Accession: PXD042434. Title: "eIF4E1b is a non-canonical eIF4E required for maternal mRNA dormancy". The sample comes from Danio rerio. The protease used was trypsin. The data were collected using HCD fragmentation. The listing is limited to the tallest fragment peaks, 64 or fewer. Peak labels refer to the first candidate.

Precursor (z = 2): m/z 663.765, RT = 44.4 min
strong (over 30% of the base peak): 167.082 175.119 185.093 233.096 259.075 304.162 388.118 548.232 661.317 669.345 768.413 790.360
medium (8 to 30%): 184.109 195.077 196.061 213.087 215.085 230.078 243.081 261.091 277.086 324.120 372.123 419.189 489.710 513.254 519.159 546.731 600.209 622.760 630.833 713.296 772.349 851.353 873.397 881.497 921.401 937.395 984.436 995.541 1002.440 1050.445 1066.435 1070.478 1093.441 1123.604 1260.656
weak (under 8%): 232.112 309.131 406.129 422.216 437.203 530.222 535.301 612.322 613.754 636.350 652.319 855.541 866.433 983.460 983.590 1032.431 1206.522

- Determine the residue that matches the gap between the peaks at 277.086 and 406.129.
  The two peaks differ by 129.043; this matches glutamate (E), residue mass 129.043.

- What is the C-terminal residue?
  Arginine, i.e. R.

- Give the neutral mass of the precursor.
  First m/z − 1.00728, then × 2: 1325.515 Da.

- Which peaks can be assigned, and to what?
  175.119 is y1 +R, 304.162 is y2 +E, 419.189 is y3 +D, 548.232 is y4 +E, 661.317 is y5 +L, 790.360 is y6 +E, 921.401 is y7 +M, 1050.445 is y8 +E, 277.086 is b2 +EM[Oxidation], 406.129 is b3 +E, 530.222 is y4-H2O, 772.349 is y6-H2O, 1032.431 is y8-H2O, 213.087 is b2-CH4SO, 259.075 is b2-H2O, 388.118 is b3-H2O, 519.159 is b4-H2O, 233.096 is internal-EM-CO, 243.081 is internal-EM-H2O, 261.091 is internal-EM

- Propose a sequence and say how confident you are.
  EM[Oxidation]EMELEDER (confidence 99%)

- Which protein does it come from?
  Myosin-9a isoform X1 (myh9a, A0A8M2BD16), residues 1597 to 1606; it is shared, with other genes numbering 1.

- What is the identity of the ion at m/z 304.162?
  m/z 304.162, ion y2, the last 2 residues (ER), charge 1+.

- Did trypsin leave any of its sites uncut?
  No missed sites.

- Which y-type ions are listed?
  y1, y2, y3, y4, y5, y6, y7 and y8.